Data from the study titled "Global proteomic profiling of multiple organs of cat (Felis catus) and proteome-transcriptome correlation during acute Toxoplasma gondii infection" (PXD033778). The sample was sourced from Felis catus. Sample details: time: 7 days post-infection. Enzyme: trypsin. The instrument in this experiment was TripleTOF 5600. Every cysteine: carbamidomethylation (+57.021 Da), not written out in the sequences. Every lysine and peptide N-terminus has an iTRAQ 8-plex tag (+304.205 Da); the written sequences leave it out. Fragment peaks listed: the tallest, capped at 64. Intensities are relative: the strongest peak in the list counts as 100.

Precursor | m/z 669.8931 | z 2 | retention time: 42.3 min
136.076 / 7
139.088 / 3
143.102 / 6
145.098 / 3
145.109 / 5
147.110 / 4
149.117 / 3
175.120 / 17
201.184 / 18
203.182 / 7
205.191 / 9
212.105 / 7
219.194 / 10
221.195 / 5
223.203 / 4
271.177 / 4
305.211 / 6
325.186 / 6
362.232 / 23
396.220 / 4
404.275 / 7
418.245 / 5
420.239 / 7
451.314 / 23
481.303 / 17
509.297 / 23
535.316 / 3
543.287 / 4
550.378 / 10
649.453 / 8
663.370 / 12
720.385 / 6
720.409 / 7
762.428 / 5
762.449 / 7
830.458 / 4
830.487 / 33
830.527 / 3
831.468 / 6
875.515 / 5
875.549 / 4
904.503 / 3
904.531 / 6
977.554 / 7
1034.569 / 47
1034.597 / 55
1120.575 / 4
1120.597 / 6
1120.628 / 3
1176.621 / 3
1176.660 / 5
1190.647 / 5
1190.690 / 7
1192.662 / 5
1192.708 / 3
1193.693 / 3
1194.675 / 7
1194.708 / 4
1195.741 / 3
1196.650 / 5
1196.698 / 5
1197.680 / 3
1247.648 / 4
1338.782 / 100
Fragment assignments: y(1) = 175.120 | y(7) = 830.487 | y(8) = 977.554 | b(1) = 362.232 | b(2) = 509.297 | b(4) = 720.409 | b(6) = 904.531 | y(2)-NH3 = 271.177 | y(3)-NH3 = 418.245 | b(7)-NH3 = 1034.569 | a(2) = 481.303 | parent = 1338.782 | internal-PNL = 325.186 | whole tag = 305.211
Ranked matches:
1) GFPNLAFIR (prob. 99%)
PTMs: only the fixed ones; Chemical formula: C57[13C]7H99N16[15N]O14; Theoretical neutral mass: 1337.7763 Da; Intensity explained: 47%; Backbone bonds with an ion: 5 of 8; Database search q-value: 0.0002; Observed mass: 1337.772 Da